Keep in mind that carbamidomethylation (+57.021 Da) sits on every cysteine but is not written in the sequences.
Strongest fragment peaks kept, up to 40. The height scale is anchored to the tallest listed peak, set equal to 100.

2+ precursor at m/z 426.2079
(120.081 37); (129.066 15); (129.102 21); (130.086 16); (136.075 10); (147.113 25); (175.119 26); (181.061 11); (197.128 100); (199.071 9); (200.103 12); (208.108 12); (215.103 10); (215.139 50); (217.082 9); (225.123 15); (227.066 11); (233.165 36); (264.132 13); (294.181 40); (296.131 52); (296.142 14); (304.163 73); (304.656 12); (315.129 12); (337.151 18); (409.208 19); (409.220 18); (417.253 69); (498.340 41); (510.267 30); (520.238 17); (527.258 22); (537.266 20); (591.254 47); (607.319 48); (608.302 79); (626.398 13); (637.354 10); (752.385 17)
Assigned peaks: y(1) 147.113 | b(5) 591.254 | y(1)-H2O 129.102 | y(1)-NH3 130.086 | b(5)-CH4SO 527.258
Match: LGSWM[+15.9949]NK
Confidence: probable
Lower-ranked matches: -
PTMs: oxidation on M5
Elemental formula: C37H58N10O11S
Monoisotopic mass: 850.4007 Da
Backbone bonds with an ion: 2 of 6
Source protein: E3 ubiquitin-protein ligase UBR1 (UBR1, Q8IWV7)
Location: 317-323
Taxon: Homo sapiens
Order not fixed by the main ion series: L1-M5

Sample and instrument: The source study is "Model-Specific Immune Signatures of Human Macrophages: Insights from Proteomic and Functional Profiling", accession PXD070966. Sample: Homo sapiens. Experimental condition: material: PBMC-derived macrophages; treatment: IFN-gamma; dose: 10 ng/mL; time: 48 h; medium: RPMI-1640 with 5% human serum and M-CSF. Protease: trypsin. Acquisition details: instrument Orbitrap Exploris 480, fragmentation HCD.